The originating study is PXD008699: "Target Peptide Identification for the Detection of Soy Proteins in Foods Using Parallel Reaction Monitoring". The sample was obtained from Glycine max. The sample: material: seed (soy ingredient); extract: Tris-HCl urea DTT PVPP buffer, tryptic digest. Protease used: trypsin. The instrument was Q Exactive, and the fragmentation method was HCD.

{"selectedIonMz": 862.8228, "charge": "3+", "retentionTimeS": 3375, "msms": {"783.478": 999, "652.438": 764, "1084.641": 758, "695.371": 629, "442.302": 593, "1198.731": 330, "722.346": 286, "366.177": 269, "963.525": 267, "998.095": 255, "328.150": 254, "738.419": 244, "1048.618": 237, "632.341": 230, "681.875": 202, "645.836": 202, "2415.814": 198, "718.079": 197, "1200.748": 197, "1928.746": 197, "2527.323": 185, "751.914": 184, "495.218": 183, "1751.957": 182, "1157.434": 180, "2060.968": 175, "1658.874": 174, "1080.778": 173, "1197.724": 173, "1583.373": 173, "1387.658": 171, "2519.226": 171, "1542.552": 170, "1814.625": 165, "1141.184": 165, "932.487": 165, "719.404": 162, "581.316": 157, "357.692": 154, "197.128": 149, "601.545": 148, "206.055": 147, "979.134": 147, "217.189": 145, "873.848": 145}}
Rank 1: DLHEGGIKLPTEVISTIMPLPVVK
ID confidence: probable, 90%
Competing matches: none found
Modified residues: none; Formula: C118H200N28O34S; Explained intensity: 51%; Bonds covered: 11 of 23; Neutral mass: 2585.447 Da; Order taken from the database: D1-H3, G5-I7, K8-L9, P10-T11, S15-I17, P19-L20, P21-K24
Annotation: 197.128 int(PV), 328.150 int(PTE), 366.177 b3, 442.302 y4, 495.218 b4, 581.316 b11^2, 645.836 b12^2, 652.438 y6, 695.371 b13^2, 722.346 b7, 751.914 b14^2, 783.478 y7, 963.525 b9, 1084.641 y10, 1197.724 y11